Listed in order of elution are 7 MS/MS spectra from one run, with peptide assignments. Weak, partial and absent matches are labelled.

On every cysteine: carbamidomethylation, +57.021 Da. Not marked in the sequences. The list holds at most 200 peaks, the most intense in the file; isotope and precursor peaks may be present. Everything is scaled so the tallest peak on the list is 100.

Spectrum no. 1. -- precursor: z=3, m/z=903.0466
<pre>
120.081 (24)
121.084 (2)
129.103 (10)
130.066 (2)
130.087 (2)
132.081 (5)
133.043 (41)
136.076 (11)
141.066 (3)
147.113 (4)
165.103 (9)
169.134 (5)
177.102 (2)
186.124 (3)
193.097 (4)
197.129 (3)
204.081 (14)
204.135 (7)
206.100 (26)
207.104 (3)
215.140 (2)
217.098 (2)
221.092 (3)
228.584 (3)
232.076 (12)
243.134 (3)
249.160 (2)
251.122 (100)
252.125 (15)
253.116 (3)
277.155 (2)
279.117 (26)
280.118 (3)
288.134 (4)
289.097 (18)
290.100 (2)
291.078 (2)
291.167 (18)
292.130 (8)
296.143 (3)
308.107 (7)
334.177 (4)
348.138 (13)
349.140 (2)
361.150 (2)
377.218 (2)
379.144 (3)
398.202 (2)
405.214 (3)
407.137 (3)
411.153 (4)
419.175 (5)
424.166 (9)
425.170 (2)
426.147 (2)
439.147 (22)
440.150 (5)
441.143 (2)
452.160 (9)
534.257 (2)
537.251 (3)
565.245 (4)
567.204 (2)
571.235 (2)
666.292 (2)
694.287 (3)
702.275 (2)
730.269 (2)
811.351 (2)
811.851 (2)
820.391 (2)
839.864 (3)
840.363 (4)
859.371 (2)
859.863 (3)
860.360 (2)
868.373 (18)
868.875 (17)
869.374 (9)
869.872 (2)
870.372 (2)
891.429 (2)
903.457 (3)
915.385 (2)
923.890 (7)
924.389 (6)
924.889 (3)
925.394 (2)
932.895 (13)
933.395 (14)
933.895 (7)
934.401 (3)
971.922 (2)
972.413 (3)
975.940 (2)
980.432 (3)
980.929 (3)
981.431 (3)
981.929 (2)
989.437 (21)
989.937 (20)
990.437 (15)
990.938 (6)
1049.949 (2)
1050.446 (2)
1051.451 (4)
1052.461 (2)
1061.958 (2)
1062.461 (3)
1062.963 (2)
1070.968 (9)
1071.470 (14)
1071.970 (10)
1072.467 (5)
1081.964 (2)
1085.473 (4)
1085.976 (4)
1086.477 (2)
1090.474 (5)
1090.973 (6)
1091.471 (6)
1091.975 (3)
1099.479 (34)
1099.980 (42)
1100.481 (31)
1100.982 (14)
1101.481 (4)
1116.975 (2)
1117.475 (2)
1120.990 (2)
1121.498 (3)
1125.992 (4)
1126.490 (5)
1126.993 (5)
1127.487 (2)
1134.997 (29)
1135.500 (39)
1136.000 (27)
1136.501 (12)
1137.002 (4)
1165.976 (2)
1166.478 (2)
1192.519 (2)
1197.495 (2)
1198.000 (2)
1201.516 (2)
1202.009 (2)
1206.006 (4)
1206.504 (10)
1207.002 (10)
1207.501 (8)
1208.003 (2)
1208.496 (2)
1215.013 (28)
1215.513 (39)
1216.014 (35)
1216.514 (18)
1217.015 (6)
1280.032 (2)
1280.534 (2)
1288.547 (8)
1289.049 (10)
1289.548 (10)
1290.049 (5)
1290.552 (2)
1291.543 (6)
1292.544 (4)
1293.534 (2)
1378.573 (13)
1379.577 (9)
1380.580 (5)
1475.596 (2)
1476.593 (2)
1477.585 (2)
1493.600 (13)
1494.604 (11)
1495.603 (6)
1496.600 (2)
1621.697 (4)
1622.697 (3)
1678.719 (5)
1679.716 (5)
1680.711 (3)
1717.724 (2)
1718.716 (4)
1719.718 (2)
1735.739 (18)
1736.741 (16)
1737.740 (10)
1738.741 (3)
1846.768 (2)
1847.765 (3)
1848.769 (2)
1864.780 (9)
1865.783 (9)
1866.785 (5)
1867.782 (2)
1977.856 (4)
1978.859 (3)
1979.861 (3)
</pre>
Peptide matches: unknown

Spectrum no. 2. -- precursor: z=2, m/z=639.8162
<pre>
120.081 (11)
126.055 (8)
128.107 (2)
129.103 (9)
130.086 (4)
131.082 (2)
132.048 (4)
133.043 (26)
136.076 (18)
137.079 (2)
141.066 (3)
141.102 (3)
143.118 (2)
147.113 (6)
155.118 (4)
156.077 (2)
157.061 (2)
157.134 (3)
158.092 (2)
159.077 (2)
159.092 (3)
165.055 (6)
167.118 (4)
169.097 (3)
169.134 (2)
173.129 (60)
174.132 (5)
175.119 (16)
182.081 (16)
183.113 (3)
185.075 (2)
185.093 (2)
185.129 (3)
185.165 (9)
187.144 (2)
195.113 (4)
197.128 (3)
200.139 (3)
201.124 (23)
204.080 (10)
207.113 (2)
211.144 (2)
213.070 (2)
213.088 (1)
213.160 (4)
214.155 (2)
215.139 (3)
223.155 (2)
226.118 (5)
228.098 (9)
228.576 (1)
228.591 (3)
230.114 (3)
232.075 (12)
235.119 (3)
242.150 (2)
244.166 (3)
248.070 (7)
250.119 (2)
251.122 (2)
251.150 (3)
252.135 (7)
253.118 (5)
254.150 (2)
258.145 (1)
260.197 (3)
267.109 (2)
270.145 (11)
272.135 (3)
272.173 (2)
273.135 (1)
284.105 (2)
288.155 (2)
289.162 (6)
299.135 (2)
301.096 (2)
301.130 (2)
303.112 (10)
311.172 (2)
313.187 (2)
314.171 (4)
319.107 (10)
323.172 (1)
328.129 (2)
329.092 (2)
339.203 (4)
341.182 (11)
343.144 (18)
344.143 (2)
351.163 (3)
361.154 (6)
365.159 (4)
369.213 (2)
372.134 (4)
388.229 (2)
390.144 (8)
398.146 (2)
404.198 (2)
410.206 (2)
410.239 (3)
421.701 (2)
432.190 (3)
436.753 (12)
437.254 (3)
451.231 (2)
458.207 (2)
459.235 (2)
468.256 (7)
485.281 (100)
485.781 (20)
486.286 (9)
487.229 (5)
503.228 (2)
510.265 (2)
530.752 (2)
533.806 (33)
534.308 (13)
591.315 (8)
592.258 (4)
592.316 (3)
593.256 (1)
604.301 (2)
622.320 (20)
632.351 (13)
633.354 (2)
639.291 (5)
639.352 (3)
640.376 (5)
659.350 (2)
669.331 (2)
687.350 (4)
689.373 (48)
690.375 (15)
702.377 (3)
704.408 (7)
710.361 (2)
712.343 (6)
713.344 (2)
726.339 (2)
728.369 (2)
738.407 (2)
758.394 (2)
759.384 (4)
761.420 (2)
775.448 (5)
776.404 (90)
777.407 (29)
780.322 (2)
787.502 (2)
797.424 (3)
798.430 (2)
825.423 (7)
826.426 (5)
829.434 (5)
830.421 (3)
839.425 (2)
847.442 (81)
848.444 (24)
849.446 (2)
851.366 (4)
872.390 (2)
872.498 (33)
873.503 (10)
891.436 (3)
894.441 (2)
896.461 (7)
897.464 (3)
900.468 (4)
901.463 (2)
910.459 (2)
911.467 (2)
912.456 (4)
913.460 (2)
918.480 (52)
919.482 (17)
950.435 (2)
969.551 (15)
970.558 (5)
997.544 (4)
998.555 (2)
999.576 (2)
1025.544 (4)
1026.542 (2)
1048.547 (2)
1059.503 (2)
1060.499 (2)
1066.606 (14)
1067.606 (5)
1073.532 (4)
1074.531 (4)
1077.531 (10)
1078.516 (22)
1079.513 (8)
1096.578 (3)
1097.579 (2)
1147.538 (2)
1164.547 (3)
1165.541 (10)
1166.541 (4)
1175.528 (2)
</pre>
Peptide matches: not identified

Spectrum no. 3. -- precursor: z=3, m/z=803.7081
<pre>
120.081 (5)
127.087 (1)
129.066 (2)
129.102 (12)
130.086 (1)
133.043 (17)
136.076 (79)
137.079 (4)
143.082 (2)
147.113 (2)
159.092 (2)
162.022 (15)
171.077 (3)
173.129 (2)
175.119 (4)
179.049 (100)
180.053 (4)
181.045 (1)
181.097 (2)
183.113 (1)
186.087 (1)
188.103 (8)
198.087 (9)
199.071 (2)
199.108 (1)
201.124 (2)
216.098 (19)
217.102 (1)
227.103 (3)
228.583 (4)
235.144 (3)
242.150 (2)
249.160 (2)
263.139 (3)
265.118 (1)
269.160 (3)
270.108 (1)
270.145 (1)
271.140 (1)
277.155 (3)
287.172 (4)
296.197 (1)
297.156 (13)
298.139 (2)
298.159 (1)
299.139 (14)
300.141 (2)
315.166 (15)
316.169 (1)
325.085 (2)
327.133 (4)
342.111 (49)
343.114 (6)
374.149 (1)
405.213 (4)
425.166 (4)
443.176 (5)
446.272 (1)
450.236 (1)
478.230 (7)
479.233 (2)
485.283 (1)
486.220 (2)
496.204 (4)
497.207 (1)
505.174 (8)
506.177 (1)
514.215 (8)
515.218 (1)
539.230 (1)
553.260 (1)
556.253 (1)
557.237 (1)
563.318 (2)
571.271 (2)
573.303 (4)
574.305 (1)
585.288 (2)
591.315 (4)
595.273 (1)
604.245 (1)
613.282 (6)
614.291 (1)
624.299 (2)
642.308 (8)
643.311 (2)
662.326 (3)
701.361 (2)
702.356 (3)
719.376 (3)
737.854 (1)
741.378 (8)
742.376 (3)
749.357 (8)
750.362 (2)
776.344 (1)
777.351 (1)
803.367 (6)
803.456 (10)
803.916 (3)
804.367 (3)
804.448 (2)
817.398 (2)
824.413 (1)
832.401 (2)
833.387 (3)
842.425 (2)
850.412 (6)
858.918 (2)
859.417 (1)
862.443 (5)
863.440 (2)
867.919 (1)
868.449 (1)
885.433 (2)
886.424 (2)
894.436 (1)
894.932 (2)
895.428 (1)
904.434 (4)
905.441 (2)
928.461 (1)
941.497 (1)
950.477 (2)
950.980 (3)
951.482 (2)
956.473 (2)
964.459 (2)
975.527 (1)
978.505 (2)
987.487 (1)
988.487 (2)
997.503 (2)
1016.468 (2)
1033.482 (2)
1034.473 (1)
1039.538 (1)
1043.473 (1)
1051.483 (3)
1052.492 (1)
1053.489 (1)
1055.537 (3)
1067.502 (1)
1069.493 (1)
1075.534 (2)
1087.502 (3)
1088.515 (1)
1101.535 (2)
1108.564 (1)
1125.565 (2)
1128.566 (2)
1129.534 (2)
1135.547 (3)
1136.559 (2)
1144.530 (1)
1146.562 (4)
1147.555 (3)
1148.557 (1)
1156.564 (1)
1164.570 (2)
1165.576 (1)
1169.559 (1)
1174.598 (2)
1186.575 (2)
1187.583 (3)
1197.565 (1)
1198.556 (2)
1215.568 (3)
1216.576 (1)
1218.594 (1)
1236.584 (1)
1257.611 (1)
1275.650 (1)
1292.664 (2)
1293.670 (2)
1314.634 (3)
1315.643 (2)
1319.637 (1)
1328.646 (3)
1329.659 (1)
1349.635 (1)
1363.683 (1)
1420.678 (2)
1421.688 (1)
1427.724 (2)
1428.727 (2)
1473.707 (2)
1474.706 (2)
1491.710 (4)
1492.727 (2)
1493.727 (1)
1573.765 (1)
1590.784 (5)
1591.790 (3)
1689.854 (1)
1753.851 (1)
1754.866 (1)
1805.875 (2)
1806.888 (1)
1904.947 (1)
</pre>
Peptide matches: no confident match

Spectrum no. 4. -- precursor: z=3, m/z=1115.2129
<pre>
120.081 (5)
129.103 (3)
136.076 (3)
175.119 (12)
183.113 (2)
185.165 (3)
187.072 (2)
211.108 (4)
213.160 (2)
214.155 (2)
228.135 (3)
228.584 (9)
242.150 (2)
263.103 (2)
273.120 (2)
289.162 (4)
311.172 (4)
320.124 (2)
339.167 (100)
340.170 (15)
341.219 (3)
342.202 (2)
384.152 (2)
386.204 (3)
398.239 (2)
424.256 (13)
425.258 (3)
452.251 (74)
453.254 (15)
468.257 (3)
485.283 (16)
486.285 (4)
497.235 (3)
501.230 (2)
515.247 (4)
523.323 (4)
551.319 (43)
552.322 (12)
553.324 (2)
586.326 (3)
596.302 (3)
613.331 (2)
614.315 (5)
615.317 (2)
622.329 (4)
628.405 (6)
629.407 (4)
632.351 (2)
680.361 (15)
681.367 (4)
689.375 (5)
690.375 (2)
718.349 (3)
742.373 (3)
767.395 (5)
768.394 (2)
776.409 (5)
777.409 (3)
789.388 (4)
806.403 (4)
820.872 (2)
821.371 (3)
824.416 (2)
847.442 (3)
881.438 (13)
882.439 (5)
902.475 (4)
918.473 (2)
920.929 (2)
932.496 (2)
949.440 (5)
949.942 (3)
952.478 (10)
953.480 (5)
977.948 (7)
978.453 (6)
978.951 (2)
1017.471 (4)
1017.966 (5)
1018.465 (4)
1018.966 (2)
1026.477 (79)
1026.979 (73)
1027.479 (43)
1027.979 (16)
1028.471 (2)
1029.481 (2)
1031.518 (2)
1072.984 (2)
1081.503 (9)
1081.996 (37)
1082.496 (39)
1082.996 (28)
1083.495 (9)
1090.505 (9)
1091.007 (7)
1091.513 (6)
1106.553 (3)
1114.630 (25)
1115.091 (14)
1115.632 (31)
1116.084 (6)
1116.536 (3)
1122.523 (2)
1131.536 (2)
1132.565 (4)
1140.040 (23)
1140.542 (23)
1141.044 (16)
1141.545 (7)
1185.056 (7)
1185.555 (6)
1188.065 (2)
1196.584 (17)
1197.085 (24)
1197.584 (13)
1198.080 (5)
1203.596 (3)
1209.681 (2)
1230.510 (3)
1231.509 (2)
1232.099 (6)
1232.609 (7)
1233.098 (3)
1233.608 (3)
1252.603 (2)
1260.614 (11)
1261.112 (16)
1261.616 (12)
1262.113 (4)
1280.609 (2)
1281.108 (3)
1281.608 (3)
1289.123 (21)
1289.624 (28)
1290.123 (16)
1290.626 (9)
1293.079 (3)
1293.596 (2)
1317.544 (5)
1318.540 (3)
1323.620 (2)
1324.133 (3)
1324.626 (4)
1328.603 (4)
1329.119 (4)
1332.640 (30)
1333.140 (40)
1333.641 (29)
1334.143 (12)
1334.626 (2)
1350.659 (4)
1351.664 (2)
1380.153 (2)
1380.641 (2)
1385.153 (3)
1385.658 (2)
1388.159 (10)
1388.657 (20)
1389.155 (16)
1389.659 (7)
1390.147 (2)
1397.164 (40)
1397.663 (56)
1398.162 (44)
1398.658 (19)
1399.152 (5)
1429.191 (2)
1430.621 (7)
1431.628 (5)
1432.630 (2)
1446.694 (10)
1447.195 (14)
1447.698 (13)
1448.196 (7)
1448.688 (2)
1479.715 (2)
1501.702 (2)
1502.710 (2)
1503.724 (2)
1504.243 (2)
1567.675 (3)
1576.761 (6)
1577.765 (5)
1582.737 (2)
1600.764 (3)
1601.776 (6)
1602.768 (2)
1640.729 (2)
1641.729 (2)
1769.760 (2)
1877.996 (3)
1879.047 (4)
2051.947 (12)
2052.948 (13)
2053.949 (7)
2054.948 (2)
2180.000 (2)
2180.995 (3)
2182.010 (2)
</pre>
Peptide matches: unknown
Some peaks fit a peptide that may have been co-isolated: FDGEQLATDPVDHTDQPEFATELAWEIDR, 3+, precursor 1115.84. Ions: y_1 175.119, b_2 263.103, b_3 320.124, y_5 718.349, y_6 789.388, y_7 902.475, y_8 1031.518, y_9 1132.565, y_10 1203.596, y_12 1479.715, y_13 1576.761, b_16 1769.760

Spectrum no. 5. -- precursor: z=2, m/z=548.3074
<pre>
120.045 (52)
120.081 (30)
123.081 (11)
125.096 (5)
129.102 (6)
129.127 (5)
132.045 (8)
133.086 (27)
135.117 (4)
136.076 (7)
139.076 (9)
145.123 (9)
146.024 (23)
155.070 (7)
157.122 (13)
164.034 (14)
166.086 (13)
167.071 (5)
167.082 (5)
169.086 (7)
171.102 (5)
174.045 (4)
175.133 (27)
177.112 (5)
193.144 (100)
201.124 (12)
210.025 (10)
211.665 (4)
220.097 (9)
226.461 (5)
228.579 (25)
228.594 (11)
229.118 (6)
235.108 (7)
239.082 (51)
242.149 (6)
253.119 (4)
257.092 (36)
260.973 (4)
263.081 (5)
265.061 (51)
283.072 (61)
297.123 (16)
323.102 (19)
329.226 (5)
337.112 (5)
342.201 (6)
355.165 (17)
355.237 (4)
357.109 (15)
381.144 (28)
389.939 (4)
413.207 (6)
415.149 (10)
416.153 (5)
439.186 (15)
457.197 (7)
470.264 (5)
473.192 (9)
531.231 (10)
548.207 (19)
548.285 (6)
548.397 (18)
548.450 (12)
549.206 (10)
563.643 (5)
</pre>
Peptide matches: unassigned

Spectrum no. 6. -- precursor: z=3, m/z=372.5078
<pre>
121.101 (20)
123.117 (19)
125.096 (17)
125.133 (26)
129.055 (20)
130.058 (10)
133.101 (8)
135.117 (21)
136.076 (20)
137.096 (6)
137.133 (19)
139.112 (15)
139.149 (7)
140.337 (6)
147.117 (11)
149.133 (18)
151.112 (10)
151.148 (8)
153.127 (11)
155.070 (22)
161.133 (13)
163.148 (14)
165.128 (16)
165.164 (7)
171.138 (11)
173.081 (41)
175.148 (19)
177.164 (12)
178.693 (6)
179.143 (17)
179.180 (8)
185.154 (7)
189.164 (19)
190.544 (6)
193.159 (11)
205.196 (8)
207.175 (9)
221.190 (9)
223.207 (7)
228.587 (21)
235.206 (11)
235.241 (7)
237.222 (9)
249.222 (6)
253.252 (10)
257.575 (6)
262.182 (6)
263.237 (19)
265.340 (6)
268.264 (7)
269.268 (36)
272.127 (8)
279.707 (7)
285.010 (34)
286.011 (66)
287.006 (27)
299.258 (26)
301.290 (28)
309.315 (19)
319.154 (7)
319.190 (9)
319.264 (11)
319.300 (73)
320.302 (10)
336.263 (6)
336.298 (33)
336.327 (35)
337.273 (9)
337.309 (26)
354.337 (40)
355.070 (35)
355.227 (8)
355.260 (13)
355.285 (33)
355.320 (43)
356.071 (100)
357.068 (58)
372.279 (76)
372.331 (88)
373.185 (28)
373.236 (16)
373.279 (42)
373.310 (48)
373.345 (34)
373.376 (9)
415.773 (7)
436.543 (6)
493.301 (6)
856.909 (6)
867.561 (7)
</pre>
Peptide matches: unidentified

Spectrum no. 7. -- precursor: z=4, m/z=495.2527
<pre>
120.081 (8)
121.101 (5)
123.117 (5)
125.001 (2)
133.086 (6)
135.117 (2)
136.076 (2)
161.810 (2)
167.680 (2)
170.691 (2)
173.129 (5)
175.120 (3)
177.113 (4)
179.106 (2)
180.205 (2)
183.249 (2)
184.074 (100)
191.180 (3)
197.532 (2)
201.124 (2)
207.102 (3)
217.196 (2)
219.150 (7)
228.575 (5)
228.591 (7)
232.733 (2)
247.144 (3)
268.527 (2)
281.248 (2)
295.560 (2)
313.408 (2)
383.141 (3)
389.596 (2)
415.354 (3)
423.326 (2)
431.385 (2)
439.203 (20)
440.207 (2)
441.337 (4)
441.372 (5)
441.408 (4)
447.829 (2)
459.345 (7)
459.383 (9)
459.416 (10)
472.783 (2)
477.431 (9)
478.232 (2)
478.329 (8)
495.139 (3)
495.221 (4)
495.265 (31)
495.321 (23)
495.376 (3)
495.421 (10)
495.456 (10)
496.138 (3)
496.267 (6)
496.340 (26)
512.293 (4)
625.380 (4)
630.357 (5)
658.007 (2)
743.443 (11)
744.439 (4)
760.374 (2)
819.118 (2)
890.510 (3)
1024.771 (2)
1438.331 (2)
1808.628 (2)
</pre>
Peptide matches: no reliable match

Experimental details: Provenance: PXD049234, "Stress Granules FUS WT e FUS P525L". organism=Homo sapiens. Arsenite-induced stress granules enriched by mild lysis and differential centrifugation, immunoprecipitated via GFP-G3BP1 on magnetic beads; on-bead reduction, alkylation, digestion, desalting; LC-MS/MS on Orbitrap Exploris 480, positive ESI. Protein digestion was performed with trypsin. How were the spectra acquired? On Orbitrap Exploris 480, using HCD.